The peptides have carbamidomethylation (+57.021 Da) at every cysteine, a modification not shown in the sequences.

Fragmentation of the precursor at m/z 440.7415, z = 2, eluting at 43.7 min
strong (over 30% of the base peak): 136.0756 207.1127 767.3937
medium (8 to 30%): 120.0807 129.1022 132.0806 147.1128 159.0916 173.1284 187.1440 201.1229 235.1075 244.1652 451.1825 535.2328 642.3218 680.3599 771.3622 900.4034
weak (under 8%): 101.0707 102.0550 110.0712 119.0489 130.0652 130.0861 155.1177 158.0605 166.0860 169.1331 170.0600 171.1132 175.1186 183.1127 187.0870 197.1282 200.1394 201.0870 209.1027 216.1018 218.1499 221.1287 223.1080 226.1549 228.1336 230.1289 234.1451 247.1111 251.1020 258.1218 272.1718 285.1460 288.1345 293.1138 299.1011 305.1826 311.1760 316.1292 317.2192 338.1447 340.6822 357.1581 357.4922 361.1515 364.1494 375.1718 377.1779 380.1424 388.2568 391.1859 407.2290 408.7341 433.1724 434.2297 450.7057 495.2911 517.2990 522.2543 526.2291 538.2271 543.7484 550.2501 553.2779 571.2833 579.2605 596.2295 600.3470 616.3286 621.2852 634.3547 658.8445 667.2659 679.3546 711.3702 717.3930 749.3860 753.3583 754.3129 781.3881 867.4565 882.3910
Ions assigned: 102.0550: immonium E | 129.1022: y_1-H2O | 130.0861: y_1-NH3 | 136.0756: immonium Y | 147.1128: y_1 | 173.1284: a_2 | 183.1127: b_2-H2O | 200.1394: y_2-H2O | 201.1229: b_2 | 218.1499: y_2 | 317.2192: y_3 | 340.6822: y_6^2+ | 364.1494: YEA internal | 380.1424: SYE internal | 388.2568: y_4 | 451.1825: SYEA internal | 517.2990: y_5 | 680.3599: y_6 | 749.3860: y_7-H2O | 767.3937: y_7
Proposed peptides:
1. ISYEAVAK	confident
Formula: C40H65N9O13
Theoretical neutral mass: 879.4702 Da
Matched intensity: 47%
Backbone bonds with an ion: 7 of 7
Observed mass: 879.468 Da
Residues whose order the peaks leave open: none
Probably mixed in: YAWEEAEHASK/3 at m/z 440.87, with 234.1451: y_2 | 235.1075: b_2 | 305.1826: y_3 | 571.2833: y_5 | 642.3218: y_6 | 771.3622: y_7 | 900.4034: y_8

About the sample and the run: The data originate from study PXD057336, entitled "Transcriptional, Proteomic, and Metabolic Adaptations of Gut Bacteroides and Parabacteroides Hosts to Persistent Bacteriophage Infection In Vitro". Proteolysis: trypsin. Measured on Orbitrap Exploris 480 (HCD).